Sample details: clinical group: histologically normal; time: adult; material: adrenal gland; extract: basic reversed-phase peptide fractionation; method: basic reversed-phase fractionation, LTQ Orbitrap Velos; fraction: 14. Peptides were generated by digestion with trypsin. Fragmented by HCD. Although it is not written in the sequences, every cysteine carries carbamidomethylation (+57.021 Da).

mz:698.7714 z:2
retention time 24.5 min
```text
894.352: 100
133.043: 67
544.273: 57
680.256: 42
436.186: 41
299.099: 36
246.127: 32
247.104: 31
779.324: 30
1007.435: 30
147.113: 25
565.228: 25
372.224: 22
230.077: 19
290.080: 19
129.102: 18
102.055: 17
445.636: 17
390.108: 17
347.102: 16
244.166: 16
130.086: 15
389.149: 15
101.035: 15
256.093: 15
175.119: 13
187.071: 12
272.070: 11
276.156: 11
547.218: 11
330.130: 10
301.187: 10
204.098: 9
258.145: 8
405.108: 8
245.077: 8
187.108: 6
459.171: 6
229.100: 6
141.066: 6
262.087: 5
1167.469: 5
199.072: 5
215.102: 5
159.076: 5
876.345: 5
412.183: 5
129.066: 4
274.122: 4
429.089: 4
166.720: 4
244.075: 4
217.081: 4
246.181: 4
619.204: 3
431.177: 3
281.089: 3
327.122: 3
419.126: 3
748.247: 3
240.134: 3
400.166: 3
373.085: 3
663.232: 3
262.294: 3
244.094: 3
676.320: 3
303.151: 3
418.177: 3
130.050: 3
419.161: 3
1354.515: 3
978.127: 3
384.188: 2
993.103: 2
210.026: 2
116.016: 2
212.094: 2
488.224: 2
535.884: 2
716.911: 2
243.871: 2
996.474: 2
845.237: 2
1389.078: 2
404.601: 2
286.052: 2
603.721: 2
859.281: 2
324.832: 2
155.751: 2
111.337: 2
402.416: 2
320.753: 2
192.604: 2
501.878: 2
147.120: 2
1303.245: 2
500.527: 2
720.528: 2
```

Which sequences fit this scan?
- (+43.01)-GECIDVDECEK [almost certain, 99%]

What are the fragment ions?
b1 101.035
imm(E) 102.055
y1-H2O 129.102
y1-NH3 130.086
imm(C(cam)) 133.043
y1 147.113
b2 230.077
y2-H2O 258.145
y2 276.156
int(DVD) 330.130
int(CID) 389.149
b3 390.108
int(DEC) 405.108
y3-H2O 418.177
int(ECE) 419.126
y3-NH3 419.161
y3 436.186
int(DVDE) 459.171
y4-H2O 547.218
y4 565.228
y5-NH3 663.232
y5 680.256
y6 779.324
y7-H2O 876.345
y7 894.352
y8 1007.435
y9 1167.469

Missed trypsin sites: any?
Missed sites: 0.

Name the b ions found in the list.
b1, b2 and b3.

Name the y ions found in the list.
y1, y2, y3, y4, y5, y6, y7, y8 and y9.